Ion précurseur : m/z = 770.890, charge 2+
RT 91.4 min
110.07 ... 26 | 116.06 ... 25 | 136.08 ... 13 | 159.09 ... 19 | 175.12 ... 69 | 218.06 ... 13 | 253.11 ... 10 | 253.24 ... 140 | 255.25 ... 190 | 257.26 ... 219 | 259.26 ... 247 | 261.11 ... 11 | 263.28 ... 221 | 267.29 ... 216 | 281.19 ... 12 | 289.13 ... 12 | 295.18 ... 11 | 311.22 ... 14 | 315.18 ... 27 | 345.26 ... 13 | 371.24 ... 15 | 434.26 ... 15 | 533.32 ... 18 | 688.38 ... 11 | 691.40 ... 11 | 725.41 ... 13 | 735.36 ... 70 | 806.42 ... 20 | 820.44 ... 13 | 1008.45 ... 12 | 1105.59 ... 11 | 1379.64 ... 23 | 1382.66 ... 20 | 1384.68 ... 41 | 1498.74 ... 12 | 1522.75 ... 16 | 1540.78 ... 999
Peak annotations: 175.12 is y1, 735.36 is y6, 1008.45 is y9, 434.26 is b1, 533.32 is b2, 691.40 is b4, 806.42 is b5, 1540.78 is precursor
Likeliest peptide: (tmtpro)-EVSADMC(cam)GVIR
Match probability: 90%
Modified residues: a TMTpro tag on the N-terminus and carbamidomethylation on C7
Molecular formula: C57[13C]7H110N16[15N]2O21S2
Intensity explained: 43%
Bonds covered: 5 of 10
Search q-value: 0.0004

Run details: Sample origin: Cricetulus griseus. Sample details: run type: fraction series; strain: CHO-K1 GS; material: cells; extract: tryptic peptides, high pH reversed-phase fraction; fraction: fraction 2. Cleavage enzyme: trypsin. Tandem mass spectra were obtained on timsTOF Pro.